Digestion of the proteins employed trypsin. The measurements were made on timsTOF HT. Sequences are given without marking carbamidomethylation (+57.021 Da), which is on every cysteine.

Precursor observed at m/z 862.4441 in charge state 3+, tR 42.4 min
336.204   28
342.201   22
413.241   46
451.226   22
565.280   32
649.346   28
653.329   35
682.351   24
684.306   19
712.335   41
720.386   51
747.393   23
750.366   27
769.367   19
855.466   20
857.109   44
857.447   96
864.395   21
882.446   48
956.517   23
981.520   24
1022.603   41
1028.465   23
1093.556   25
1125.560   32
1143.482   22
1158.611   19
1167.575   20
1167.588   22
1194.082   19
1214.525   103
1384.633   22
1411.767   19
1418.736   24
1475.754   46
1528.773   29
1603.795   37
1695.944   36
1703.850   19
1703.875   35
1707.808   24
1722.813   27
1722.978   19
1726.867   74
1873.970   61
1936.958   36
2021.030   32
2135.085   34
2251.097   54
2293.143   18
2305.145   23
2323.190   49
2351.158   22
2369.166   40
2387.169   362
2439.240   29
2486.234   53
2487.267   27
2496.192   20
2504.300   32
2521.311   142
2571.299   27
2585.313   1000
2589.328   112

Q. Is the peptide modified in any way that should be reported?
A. Yes. Modification(s): oxidation on M13.

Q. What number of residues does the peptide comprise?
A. 24 residues in total.

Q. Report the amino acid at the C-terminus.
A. It is lysine (K).

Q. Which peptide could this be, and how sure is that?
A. VVHDNFGIVEGLM(+15.99)TTVHATTATQK
Posterior probability: 0.99

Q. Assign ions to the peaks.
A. 649.346 -> y6 | 720.386 -> y7 | 857.447 -> y8 | 956.517 -> y9 | 1158.611 -> y11 | 653.329 -> y12++ | 1418.736 -> y13 | 1475.754 -> y14 | 1703.875 -> y16 | 1873.970 -> y18 | 2021.030 -> y19 | 2135.085 -> y20 | 1125.560 -> y21++ | 2387.169 -> y22 | 1194.082 -> y22++ | 2486.234 -> y23 | 336.204 -> b3 | 451.226 -> b4 | 565.280 -> b5 | 712.335 -> b6 | 769.367 -> b7 | 882.446 -> b8 | 981.520 -> b9 | 1167.575 -> b11 | 1528.773 -> b14 | 1936.958 -> b18 | 2439.240 -> b23 | 1093.556 -> y21-CH4SO++ | 2369.166 -> y22-H2O | 2293.143 -> b22-H2O | 2585.313 -> prec | 342.201 -> int IVE